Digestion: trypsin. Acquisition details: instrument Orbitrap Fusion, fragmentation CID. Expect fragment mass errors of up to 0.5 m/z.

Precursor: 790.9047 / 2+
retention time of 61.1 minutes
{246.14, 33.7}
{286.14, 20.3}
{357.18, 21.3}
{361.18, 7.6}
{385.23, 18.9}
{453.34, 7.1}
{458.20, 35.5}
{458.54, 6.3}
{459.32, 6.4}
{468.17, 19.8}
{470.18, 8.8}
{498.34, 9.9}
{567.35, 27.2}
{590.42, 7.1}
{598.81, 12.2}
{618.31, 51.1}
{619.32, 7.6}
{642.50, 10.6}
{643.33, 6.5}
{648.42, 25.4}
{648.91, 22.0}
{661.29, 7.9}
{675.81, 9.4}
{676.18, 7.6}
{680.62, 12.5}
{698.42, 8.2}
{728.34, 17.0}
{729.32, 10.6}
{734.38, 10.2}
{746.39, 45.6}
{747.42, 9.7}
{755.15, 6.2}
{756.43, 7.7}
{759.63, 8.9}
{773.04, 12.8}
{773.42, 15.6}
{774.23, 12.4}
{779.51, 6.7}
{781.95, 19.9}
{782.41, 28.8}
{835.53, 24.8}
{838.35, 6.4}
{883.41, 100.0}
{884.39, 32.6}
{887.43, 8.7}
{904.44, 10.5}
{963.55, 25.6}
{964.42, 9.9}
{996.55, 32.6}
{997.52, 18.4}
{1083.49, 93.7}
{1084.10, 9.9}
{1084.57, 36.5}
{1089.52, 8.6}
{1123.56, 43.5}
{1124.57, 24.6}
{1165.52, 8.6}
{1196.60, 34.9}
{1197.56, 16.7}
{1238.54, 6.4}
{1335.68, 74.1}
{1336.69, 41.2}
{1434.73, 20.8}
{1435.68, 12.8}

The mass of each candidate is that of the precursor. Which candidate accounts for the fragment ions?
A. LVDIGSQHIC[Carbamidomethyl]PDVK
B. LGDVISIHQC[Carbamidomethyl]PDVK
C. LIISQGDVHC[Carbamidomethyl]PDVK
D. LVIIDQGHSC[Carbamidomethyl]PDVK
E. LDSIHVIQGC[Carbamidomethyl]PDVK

Answer: B

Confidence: 0.99
Fragment ions:
| m/z | ion |
|---|---|
| 883.41 | y7 |
| 1083.49 | y9 |
| 1335.68 | b12 |
| 618.31 | y5 |
| 746.39 | y6 |
| 1123.56 | b10 |
| 1336.69 | b12 isotope |
| 458.20 | y4 |
| 1196.60 | y10 |
| 246.14 | y2 |
| 996.55 | y8 |
| 884.39 | y7 isotope |
| 567.35 | b6-H2O |
| 963.55 | b9 |
| 648.42 | y11^2+ |
| 835.53 | b8 |
| 1124.57 | b10 isotope |
| 357.18 | a4 |
| 1434.73 | b13 |
| 286.14 | b3 |
| 781.95 | prec-H2O^2+ |
| 385.23 | b4 |
| 997.52 | y8 isotope |
| 728.34 | y6-H2O |
| 1197.56 | y10 isotope |
| 1435.68 | b13 isotope |
| 598.81 | y10^2+ |
| 734.38 | y13^2+ |
| 498.34 | b5 |
| 964.42 | b9 isotope |
| 747.42 | y6 isotope |
| 698.42 | b7 |
| 619.32 | y5 isotope |
| 361.18 | y3 |